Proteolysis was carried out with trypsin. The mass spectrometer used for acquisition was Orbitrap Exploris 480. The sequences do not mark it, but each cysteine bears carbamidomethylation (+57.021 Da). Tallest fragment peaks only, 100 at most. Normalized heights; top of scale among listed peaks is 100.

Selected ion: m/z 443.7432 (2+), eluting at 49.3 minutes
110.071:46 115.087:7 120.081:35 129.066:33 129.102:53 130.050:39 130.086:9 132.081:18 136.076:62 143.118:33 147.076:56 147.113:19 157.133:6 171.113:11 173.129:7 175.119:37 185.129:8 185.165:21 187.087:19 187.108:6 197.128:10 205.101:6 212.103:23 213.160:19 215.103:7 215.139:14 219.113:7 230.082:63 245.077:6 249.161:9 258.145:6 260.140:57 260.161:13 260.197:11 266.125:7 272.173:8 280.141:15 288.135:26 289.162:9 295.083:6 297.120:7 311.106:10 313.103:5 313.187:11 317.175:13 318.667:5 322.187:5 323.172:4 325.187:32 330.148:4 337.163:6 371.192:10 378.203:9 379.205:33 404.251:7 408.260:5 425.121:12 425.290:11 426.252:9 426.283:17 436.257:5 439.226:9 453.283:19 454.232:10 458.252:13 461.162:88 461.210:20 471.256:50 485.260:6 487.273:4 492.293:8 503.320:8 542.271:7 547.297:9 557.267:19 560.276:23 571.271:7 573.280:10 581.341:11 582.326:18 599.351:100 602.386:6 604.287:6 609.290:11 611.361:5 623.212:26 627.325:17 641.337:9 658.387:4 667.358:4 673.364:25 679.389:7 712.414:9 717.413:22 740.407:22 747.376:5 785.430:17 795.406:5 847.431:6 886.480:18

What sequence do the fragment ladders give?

The precursor is at m/z 443.7432, its charge is 2+, and its neutral mass is 885.472 Da.

y series, reading in from the C-terminus, initial value water plus a proton (19.018):
y1 147.076: +128.058 = Q
y2 260.161: +113.085 = L/I
y4 471.256: +211.095 = a gap that may be N + P (this step gives no order)
y5 599.351: +128.095 = K
y6 785.430: +186.079 = W
Gap from the last y ion to MH+: 101.05 = T

b series read N-terminus first; origin at a proton (1.007):
b2 288.135: +287.128 = a gap that may be M + R, or T + W (this step gives no order)
b? 627.325: +339.190 = a stretch that the mass alone does not identify
b? 740.407: +113.082 = L/I
From the final b ion to the whole peptide (MH+ minus water): 128.06 = Q

From these steps alone: TWK{211.095}LQ. Mass does not tell L from I, so L stands for either.

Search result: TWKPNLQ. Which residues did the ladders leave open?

211.095 Da is PN, whose residues add up to 211.096.
Calculated mass 885.471 Da; observed 885.472 Da.

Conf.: secure, 98%
Interpreted peaks: 147.076: y1 | 260.161: y2 | 471.256: y4 | 599.351: y5 | 785.430: y6 | 288.135: b2 | 627.325: b5 | 740.407: b6 | 129.066: y1-H2O | 130.050: y1-NH3 | 454.232: y4-NH3 | 582.326: y5-NH3 | 260.140: a2 | 712.414: a6 | 886.480: p | 325.187: int(PNL) | 453.283: int(KPNL)